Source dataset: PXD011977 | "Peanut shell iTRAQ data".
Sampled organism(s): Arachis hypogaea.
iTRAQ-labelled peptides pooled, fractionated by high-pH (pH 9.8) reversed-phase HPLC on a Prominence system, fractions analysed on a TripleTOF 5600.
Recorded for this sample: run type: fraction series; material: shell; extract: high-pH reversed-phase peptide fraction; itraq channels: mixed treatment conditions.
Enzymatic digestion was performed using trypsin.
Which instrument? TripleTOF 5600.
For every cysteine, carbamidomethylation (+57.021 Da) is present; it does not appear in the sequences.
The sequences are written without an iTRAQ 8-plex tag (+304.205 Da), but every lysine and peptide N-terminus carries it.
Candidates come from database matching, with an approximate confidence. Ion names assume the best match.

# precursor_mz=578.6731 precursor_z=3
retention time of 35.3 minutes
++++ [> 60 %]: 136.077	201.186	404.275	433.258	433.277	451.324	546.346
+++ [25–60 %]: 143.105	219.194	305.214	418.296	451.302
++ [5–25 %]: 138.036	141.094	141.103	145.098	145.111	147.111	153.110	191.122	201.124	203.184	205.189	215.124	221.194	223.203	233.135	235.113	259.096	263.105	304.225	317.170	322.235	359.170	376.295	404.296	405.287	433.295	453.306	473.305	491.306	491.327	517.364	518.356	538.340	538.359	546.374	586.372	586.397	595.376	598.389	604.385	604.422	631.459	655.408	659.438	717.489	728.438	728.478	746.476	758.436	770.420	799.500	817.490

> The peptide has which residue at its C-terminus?
That is lysine (K).

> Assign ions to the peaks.
  451.324 y_1 +K
  598.389 y_2 +F
  655.408 y_3 +G
  770.420 y_4 +D
  433.277 b_1 +Q
  546.346 b_2 +L
  659.438 b_3 +I
  746.476 b_4 +S
  799.500 b_5-H2O
  518.356 a_2
  305.214 whole tag

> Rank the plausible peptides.
QLISAFDGFK
ID confidence: 99%
Not ruled out: none

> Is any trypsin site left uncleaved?
No, none.